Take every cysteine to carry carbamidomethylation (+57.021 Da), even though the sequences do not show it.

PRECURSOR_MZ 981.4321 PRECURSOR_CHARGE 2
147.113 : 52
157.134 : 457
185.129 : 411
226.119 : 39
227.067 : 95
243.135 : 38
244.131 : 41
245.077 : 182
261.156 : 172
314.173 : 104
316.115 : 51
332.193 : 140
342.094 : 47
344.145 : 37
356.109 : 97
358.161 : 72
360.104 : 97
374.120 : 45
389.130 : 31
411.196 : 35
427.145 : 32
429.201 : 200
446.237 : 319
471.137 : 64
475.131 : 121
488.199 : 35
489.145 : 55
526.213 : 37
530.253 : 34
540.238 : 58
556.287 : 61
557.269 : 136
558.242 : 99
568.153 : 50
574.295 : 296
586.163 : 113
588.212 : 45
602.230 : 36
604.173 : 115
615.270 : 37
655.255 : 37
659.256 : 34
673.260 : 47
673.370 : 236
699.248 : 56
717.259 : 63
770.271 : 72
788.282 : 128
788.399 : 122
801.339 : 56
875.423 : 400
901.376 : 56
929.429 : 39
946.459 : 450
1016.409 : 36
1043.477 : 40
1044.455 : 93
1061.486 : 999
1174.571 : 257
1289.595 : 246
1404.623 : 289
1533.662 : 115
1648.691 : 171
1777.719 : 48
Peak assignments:
147.113  y1
157.134  a2
185.129  b2
227.067  int ED-H2O
243.135  int LE
244.131  y2-NH3
245.077  int ED
261.156  y2
314.173  b3
332.193  y3
342.094  int DED-H2O
344.145  int DDI
356.109  int EDE-H2O
358.161  int LED
360.104  int DED
374.120  int EDE
389.130  int DASD
429.201  b4
446.237  y4
475.131  int DEDD
489.145  int EDED
557.269  y5-NH3
558.242  b5
574.295  y5
655.255  b6-H2O
673.370  y6
875.423  y8
901.376  b8
929.429  y9-NH3
946.459  y9
1016.409  b9
1043.477  y10-H2O
1044.455  y10-NH3
1061.486  y10
1174.571  y11
1289.595  y12
1404.623  y13
1533.662  y14
1648.691  y15
1777.719  y16
Sequence: ALEDEDDIDASDVQNANK, probability 99%
Mods: none
Share of listed intensity explained: 83%
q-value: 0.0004
Stretches of unproven order: A1-L2, S11-D12

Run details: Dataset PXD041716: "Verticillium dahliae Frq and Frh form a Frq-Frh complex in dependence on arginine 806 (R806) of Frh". The biological material was derived from Verticillium dahliae JR2. Experimental condition: strain: JR2; material: mycelium; medium: simulated xylem medium; time: 2 days; extract: GFP pull-down eluate. Protease used: trypsin. The data come from Q Exactive HF. Peaks come from MaxQuant's processed lists, in which most multiply charged fragments are given as 1+.